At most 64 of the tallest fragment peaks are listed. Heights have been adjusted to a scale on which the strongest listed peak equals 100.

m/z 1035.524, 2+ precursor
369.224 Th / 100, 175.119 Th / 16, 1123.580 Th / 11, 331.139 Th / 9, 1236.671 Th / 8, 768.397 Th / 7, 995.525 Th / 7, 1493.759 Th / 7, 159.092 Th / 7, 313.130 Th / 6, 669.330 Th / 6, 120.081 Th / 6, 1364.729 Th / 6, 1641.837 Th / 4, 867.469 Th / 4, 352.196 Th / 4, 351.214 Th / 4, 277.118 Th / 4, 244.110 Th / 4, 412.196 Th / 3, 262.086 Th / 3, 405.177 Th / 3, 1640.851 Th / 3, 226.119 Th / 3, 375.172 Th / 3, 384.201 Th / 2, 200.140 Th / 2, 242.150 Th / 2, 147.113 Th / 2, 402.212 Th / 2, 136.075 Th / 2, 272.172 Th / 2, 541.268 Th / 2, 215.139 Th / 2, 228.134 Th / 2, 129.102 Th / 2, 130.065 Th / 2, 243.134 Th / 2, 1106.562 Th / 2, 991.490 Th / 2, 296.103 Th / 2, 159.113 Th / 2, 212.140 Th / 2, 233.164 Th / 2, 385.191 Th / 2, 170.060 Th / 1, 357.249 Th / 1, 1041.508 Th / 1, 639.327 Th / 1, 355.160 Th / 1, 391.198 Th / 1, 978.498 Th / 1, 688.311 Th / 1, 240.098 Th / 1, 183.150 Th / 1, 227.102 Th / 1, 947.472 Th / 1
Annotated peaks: 120.08: imm F; 159.09: imm W; 175.12: y1; 200.14: int. QV-CO; 228.13: int. QV; 242.15: int. QL; 244.11: b2; 272.17: y2; 277.12: int. FE; 313.13: b3-H2O; 331.14: b3; 351.21: y3-H2O; 352.20: y3-NH3; 369.22: y3; 391.20: int. GSVF; 405.18: int. FEQ; 412.20: b4-H2O; 541.27: y5; 669.33: y6; 688.31: b6-H2O; 768.40: y7; 867.47: y8; 947.47: b8; 978.50: y9-NH3; 995.53: y9; 1106.56: y10-NH3; 1123.58: y10; 1236.67: y11; 1364.73: y12; 1493.76: y13; 1640.85: y14
Rank 1: WGSVFEQLQQVVQGDPPR
P(correct): 99%
Modified residues: none | Molecular formula: C93H140N26O28 | Theoretical neutral mass: 2069.0330 Da | Share of listed intensity explained: 83% | Bond coverage: 15 of 17 | Residues the ladder does not order: W1-G2, G14-D15

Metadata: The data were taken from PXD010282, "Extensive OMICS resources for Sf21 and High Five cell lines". Species in the dataset: Spodoptera frugiperda and Trichoplusia ni. Conditions of this sample: strain: Sf21; material: cells; extract: tryptic peptides, high pH reversed-phase prefractionated; method: MaxQuant Andromeda peak list, HCD FTMS. Protein cleavage by trypsin. Note that fragments of known charge are reported as if singly charged.